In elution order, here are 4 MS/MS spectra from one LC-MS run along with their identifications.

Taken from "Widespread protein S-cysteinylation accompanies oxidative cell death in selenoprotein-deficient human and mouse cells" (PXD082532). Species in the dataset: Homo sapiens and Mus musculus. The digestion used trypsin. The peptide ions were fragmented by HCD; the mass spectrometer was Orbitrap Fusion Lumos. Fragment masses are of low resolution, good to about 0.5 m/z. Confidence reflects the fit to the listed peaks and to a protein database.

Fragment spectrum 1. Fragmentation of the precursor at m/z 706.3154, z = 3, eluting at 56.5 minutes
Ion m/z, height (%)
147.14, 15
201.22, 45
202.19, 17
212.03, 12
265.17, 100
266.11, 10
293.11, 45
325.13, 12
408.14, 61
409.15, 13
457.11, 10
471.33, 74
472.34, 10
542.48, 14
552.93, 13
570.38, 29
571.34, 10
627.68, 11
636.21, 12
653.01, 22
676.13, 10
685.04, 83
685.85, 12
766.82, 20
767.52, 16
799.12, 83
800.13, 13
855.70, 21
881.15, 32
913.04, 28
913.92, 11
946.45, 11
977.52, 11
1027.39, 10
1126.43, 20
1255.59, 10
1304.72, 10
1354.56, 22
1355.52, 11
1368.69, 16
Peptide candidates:
* YEDIC(nem)PSTHNM(ox)DVPNIK (0.99)
Molecular formula: C90H137N23O32S2
Precursor error: +0.1 ppm
Explained intensity: 65%
Ion assignments: 265.17 (a(2)); 685.04 (y(12)^2+); 799.12 (y(13)^2+); 471.33 (y(4)); 408.14 (b(3)); 293.11 (b(2)); 570.38 (y(5)); 913.04 (y(15)^2+); 855.70 (y(14)^2+); 1368.69 (y(12)); 147.14 (y(1)); 542.48 (y(9)^2+); 409.15 (b(3) M+1); 636.21 (y(11)^2+); 946.45 (y(8)); 457.11 (y(12)^3+); 571.34 (y(5) M+1); 472.34 (y(4) M+1)

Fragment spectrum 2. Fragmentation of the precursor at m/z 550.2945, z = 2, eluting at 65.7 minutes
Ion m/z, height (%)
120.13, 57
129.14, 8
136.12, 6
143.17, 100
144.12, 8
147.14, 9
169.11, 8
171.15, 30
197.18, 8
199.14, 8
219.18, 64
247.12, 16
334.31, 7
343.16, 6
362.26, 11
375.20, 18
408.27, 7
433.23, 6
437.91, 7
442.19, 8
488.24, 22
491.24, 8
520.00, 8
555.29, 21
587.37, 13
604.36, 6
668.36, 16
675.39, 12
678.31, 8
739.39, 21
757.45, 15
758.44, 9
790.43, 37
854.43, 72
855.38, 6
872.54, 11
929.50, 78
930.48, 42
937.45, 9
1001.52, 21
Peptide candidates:
* AVGDGIVLC(nem)K (0.99)
Molecular formula: C48H82N12O15S
Precursor error: +0.1 ppm
Explained intensity: 46%
Ion assignments: 143.17 (a(2)); 929.50 (y(8)); 930.48 (y(8) M+1); 171.15 (b(2)); 488.24 (y(3)); 739.39 (y(6)-H2O); 375.20 (y(2)); 757.45 (y(6)); 587.37 (y(4)); 872.54 (y(7)); 147.14 (y(1)); 758.44 (y(6) M+1); 129.14 (y(1)-H2O); 343.16 (b(4))

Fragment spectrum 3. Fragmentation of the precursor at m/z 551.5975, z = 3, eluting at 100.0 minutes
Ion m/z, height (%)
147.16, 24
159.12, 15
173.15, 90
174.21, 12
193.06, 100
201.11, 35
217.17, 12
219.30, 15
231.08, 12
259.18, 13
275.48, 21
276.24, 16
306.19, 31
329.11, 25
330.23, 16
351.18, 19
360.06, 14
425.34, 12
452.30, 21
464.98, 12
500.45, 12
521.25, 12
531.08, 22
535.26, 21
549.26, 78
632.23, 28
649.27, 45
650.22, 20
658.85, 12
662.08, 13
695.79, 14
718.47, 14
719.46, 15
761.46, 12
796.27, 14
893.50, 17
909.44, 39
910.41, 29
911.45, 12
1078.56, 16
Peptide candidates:
* SIQFVDWC(nem)PTGFK (0.99)
Molecular formula: C78H109N17O21S
Precursor error: +0.1 ppm
Explained intensity: 36%
Ion assignments: 173.15 (a(2)); 549.26 (y(5)); 201.11 (b(2)); 329.11 (b(3)); 147.16 (y(1)); 275.48 (y(5)^2+); 452.30 (y(4)); 351.18 (y(3)); 1078.56 (y(8)); 159.12 (immonium W)

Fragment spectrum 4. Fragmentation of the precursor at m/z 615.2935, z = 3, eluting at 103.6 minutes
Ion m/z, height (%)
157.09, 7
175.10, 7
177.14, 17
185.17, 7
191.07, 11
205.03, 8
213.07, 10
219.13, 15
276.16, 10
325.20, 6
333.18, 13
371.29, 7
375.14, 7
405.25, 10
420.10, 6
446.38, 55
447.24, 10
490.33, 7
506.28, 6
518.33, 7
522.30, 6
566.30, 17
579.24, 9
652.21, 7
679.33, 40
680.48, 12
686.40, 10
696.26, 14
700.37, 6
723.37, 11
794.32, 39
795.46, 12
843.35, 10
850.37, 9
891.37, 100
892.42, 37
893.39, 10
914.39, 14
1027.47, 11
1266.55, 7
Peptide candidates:
* GFQFVSSSLPDIC(nem)YR (0.99)
Molecular formula: C84H122N20O25S
Precursor error: -1.3 ppm
Explained intensity: 61%
Ion assignments: 891.37 (y(6)); 446.38 (y(6)^2+); 679.33 (y(4)); 794.32 (y(5)); 892.42 (y(6) M+1); 177.14 (a(2)); 566.30 (y(3)); 333.18 (b(3)); 680.48 (y(4) M+1); 795.46 (y(5) M+1); 579.24 (b(5)); 205.03 (b(2)); 175.10 (y(1)); 157.09 (y(1)-H2O)